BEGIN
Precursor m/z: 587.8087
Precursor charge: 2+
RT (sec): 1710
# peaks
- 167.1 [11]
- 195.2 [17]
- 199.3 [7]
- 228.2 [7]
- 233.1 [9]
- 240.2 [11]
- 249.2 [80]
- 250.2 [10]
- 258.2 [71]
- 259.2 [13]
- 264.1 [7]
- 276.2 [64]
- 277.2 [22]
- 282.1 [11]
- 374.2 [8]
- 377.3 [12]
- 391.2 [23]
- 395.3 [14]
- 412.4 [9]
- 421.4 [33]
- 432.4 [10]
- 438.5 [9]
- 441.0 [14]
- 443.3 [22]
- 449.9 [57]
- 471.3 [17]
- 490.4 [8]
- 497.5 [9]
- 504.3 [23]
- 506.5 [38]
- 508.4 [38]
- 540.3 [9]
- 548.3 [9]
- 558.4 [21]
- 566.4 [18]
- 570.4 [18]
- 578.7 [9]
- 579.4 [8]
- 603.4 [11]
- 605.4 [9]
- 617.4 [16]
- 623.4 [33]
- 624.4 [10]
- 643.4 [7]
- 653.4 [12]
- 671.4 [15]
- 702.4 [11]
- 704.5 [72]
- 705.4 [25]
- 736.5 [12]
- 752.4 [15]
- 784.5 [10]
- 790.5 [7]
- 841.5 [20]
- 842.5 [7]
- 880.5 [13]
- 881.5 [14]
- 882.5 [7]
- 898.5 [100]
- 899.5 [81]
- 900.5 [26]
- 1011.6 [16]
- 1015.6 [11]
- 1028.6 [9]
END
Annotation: y2 at 276.2; y3 at 391.2; y4 at 504.3; y5 at 617.4; y6 at 704.5; y7 at 841.5; y7^2+ at 421.4; y8 at 898.5; y8^2+ at 449.9; y9 at 1011.6; y9^2+ at 506.5; b2 at 277.2; b4 at 471.3; b5 at 558.4; b6 at 671.4; b7 at 784.5; b9 at 1028.6; y2-18 at 258.2; y3-17 at 374.2; y8-18 at 880.5; b5-18 at 540.3; b6-18 at 653.4; a2 at 249.2; a4 at 443.3; a6 at 643.4; b8-18 or y8-17 at 881.5; y6 M+1 at 705.4; y7 M+1 at 842.5
ID: YLGHSILDEK
Confidence in the match: very high, 99%
PTMs: none
Theoretical neutral mass: 1173.6030 Da
Precursor mass error: -0.1 ppm
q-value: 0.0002
Measured neutral mass: 1173.603 Da

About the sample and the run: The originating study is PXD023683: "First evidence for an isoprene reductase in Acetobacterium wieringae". Protease: trypsin. The instrument was Orbitrap Fusion Lumos, and the fragmentation method was HCD. MS2 resolution: low (0.5 m/z tolerance).